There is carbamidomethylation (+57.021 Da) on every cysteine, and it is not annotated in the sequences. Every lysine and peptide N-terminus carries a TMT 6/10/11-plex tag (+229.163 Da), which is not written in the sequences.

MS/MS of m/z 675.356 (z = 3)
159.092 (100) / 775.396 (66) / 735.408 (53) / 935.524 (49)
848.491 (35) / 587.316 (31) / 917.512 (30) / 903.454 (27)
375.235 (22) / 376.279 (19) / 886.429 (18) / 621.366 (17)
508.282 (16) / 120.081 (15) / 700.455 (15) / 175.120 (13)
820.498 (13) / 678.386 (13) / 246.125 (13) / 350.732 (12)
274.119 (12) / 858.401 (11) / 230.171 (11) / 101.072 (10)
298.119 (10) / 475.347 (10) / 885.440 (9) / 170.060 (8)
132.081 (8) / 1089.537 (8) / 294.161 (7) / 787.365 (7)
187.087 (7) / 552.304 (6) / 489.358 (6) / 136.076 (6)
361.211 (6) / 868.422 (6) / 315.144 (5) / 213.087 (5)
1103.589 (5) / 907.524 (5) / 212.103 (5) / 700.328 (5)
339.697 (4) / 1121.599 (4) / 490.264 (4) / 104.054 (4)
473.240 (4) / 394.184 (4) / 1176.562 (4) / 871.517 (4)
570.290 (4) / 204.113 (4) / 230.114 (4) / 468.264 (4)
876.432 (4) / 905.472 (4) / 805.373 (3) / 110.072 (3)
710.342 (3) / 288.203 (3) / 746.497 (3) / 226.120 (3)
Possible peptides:
* MFIGGLSWQTSPDSLR, 0.99
Modified residues: only the fixed ones
Chemical formula: C88[13C]4H143N22[15N]O26S
Intensity explained: 78%
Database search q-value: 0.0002
Source protein: Musashi RNA-binding protein 2 (Msi2, A0A8I6GG20)
Peak labels:
159.092: immonium W
775.396: y7
735.408: b5
935.524: b7
848.491: b6
587.316: y5
917.512: b7-H2O
903.454: y8
375.235: y3
886.429: y8-NH3
621.366: b3
508.282: b2
120.081: immonium F
175.120: y1
820.498: a6
678.386: b4
246.125: int SW-CO
274.119: int SW
230.171: cleaved tag
101.072: immonium Q
885.440: y8-H2O
1089.537: y9
294.161: y5²⁺
361.211: b1
315.144: int WQ
213.087: int PD
1103.589: b8-H2O
907.524: a7
212.103: int QT-H2O
1121.599: b8
490.264: y4
104.054: immonium M
473.240: y4-NH3
1176.562: y10
570.290: y5-NH3
230.114: int QT
288.203: y2

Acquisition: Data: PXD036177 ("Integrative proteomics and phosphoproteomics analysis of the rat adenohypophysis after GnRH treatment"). Species of origin: Rattus norvegicus. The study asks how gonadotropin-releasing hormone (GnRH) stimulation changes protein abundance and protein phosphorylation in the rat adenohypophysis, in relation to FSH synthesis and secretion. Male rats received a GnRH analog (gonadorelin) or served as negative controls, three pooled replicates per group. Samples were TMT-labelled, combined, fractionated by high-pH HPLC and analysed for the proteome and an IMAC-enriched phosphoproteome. Enzyme used for proteolysis: trypsin. Fragmentation was carried out by HCD, with Q Exactive HF as the instrument.